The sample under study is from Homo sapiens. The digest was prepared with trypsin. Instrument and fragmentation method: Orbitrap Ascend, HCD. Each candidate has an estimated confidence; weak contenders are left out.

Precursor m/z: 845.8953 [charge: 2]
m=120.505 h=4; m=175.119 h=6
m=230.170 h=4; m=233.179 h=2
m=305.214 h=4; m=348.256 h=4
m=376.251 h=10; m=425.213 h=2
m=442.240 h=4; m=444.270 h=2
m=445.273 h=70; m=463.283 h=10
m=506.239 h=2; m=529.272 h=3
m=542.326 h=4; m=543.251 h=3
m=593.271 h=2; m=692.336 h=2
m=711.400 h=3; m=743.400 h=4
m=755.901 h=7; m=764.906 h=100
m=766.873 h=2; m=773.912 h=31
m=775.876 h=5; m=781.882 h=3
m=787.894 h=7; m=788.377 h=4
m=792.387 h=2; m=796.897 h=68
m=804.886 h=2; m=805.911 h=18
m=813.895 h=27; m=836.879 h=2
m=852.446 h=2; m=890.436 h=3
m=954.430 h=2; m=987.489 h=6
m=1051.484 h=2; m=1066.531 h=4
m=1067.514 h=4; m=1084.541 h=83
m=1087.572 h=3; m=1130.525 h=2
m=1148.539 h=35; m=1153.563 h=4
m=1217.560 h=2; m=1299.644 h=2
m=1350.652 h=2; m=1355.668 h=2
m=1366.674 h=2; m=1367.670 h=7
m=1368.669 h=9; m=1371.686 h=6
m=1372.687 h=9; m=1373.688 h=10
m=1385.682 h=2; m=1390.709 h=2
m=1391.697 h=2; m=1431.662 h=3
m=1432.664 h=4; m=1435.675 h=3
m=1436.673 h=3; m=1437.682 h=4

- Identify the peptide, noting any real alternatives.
  [TMTpro]-AS[Phospho]PPPTYSPSM[Oxidation]R
Confidence: 99%
Runners-up: none close

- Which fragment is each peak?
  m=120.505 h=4 ?; m=175.119 h=6 y1
m=230.170 h=4 ?; m=233.179 h=2 ?
m=305.214 h=4 intact tag; m=348.256 h=4 a1
m=376.251 h=10 b1; m=425.213 h=2 ?
m=442.240 h=4 y4-CH4SO; m=444.270 h=2 ?
m=445.273 h=70 b2-H3PO4; m=463.283 h=10 ?
m=506.239 h=2 y4; m=529.272 h=3 y5-CH4SO
m=542.326 h=4 b3-H3PO4; m=543.251 h=3 b2
m=593.271 h=2 y5; m=692.336 h=2 y6-CH4SO
m=711.400 h=3 ?; m=743.400 h=4 ?
m=755.901 h=7 ?; m=764.906 h=100 ?
m=766.873 h=2 ?; m=773.912 h=31 ?
m=775.876 h=5 ?; m=781.882 h=3 ?
m=787.894 h=7 ?; m=788.377 h=4 ?
m=792.387 h=2 ?; m=796.897 h=68 ?
m=804.886 h=2 ?; m=805.911 h=18 ?
m=813.895 h=27 precursor-CH4SO²⁺; m=836.879 h=2 ?
m=852.446 h=2 ?; m=890.436 h=3 y8-CH4SO
m=954.430 h=2 y8; m=987.489 h=6 y9-CH4SO
m=1051.484 h=2 y9; m=1066.531 h=4 ?
m=1067.514 h=4 ?; m=1084.541 h=83 y10-CH4SO
m=1087.572 h=3 b8-H3PO4; m=1130.525 h=2 y10-H2O
m=1148.539 h=35 y10; m=1153.563 h=4 ?
m=1217.560 h=2 y11-H3PO4; m=1299.644 h=2 ?
m=1350.652 h=2 ?; m=1355.668 h=2 ?
m=1366.674 h=2 ?; m=1367.670 h=7 ?
m=1368.669 h=9 ?; m=1371.686 h=6 ?
m=1372.687 h=9 ?; m=1373.688 h=10 ?
m=1385.682 h=2 ?; m=1390.709 h=2 ?
m=1391.697 h=2 ?; m=1431.662 h=3 ?
m=1432.664 h=4 ?; m=1435.675 h=3 ?
m=1436.673 h=3 ?; m=1437.682 h=4 ?

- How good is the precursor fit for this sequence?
  The mass error is +0.1 ppm, as the calculated m/z is 845.8952.

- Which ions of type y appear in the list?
  y1, y4, y5, y8, y9 and y10.

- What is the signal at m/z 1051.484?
  m/z 1051.484 is labelled y9, which refers to the last 9 residues (PPTYSPSMR), charge 1+.

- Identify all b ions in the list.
  b1 and b2.